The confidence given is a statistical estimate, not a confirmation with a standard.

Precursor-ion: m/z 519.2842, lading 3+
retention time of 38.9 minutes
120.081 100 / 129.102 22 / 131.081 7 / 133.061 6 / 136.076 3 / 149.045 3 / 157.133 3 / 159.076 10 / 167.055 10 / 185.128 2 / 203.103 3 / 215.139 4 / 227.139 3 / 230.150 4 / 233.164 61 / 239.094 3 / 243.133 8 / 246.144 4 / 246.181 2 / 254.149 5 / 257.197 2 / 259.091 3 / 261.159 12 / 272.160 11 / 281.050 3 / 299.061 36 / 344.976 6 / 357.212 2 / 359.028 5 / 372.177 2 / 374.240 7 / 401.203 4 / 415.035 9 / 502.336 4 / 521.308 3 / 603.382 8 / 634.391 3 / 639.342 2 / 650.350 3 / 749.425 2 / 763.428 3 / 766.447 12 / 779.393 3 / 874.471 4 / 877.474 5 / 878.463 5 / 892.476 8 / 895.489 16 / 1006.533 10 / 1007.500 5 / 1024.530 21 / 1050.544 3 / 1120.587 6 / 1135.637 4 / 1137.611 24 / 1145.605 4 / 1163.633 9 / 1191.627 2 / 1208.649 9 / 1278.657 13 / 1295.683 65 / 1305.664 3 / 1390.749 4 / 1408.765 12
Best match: FLSALEEYTKKLN
ID confidence: 99%
Modifications: none
From protein: Apolipoprotein A-I (APOA1, P02647)
Protein positions: 253-265
Precursor neutral mass: 1554.831 Da
Residues whose order the peaks leave open: none
Assigned peaks: y1 133.061; y2 246.144; y3 374.240; y4 502.336; y5 603.382; y6 766.447; y7 895.489; y8 1024.530; y9 1137.611; y10 1208.649; y11 1295.683; y12 1408.765; b2 261.159; y3-NH3 357.212; y6-NH3 749.425; y7-H2O 877.474; y7-NH3 878.463; y8-NH3 1007.500; y9-NH3 1120.587; y10-NH3 1191.627; y11-NH3 1278.657; y11-H2O++ 639.342; y12-H2O 1390.749; a2 233.164; int(SA-CO) 131.081; int(AL-CO) 157.133; int(SA) 159.076; int(AL) 185.128; int(LE-CO) 215.139; int(TK) 230.150; int(LE) 243.133; int(LSA-H2O) 254.149; int(KK) 257.197; int(EE) 259.091; int(LSA) 272.160; int(LEE) 372.177; int(SALE) 401.203; int(YTKK) 521.308; Imm-F 120.081; Imm-Y 136.076

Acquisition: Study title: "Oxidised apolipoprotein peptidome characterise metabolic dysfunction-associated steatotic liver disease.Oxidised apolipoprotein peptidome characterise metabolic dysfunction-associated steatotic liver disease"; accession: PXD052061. This sample is of Homo sapiens origin. Serum from patients with biopsy-confirmed metabolic dysfunction-associated steatotic liver disease (MASLD) and matched healthy controls was profiled by untargeted low molecular weight proteomics and peptidomics. The goal was to find circulating peptides, especially oxidised apolipoprotein fragments, that distinguish MASLD from controls and relate to disease stage and metabolic features. The sample: material: serum. Take into account that no protease digestion was applied to these peptides. Analysis was carried out on Q Exactive.